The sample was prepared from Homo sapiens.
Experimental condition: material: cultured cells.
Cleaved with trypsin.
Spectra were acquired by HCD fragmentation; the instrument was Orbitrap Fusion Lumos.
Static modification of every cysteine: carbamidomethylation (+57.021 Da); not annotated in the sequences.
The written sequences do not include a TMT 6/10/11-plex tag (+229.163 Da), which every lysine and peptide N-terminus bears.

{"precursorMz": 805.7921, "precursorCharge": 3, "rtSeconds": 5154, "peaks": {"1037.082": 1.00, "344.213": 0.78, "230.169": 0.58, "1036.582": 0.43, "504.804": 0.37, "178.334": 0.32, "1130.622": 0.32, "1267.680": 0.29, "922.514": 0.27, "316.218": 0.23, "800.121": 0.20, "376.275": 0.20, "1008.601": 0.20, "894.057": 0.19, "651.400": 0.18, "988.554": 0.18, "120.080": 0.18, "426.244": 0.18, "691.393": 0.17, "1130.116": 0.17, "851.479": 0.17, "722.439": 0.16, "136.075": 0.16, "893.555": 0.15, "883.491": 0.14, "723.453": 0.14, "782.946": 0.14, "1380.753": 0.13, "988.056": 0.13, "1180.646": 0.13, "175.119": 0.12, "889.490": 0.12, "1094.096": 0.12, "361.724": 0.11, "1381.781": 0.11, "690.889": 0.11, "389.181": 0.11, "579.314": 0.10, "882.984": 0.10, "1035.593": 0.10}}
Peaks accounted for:
175.119,y1 +R
1008.601,y6
504.804,y6++
1180.646,y8 +GD
1267.680,y9 +S
1380.753,y10 +L
690.889,y10++
782.946,y12++ +AL
882.984,y14++ +AE
988.056,y16++ +PL
1036.582,y17++ +P
691.393,y17+++
344.213,b1 +N
651.400,b4 +PPL
722.439,b5 +A
851.479,b6 +E
922.514,b7 +A
1035.593,b8 +L
316.218,a1
800.121,precursor-NH3+++
579.314,int. PPLAEA
120.080,imm F
230.169,intact tag
883.491,y14++ isotope
988.554,y16++ isotope
1037.082,y17++ isotope
Peptide candidates:
- NPPLAEALLSGDLEKFSR, 0.99
Chemical formula: C103[13C]8H181N25[15N]2O32
Theoretical neutral mass: 2414.3575 Da
Precursor mass error: -1.3 ppm
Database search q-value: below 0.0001
Protein match: Protein DDI1 homolog 2 (DDI2, Q5TDH0)
Location: 156-173
Order not shown by the fragments: P3-L4, G11-D12, L13-S17